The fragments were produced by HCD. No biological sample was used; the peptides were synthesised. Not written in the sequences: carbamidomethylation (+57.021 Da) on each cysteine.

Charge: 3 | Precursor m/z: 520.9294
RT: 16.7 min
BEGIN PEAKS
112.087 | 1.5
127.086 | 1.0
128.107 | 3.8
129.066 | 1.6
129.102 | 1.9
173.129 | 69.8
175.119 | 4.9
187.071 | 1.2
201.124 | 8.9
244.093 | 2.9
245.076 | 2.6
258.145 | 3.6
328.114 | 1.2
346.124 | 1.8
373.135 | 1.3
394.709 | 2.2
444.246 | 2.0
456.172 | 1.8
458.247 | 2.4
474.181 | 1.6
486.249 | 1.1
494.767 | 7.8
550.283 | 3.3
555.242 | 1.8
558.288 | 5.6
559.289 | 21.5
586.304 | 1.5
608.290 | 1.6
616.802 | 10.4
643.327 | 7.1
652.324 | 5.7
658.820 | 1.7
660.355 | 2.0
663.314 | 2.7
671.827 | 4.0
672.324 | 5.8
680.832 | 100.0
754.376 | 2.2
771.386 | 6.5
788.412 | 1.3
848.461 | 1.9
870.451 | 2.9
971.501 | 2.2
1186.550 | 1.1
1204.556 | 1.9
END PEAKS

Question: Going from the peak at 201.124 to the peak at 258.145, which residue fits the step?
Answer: It works out to 57.021, which fits glycine (G) (residue mass 57.021).

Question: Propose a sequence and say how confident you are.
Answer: SIGADETVQGQGSRR 0.99

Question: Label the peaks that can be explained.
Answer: 112.087 [imm R-NH3]; 129.066 [internal GA]; 173.129 [a2]; 175.119 [y1]; 187.071 [internal AD]; 201.124 [b2]; 244.093 [internal GAD]; 245.076 [internal DE]; 258.145 [b3]; 328.114 [internal DET-H2O]; 346.124 [internal DET]; 373.135 [internal GADE]; 394.709 [y7++]; 444.246 [y8++]; 458.247 [y4-NH3]; 494.767 [y9++]; 550.283 [y10-H2O++]; 555.242 [b6-H2O]; 559.289 [y10++]; 586.304 [y5-NH3]; 608.290 [y11-NH3++]; 616.802 [y11++]; 643.327 [y6-NH3]; 652.324 [y12++]; 660.355 [y6]; 671.827 [y13-H2O++]; 672.324 [y13-NH3++]; 680.832 [y13++]; 771.386 [y7-NH3]; 788.412 [y7]; 870.451 [y8-NH3]; 971.501 [y9-NH3]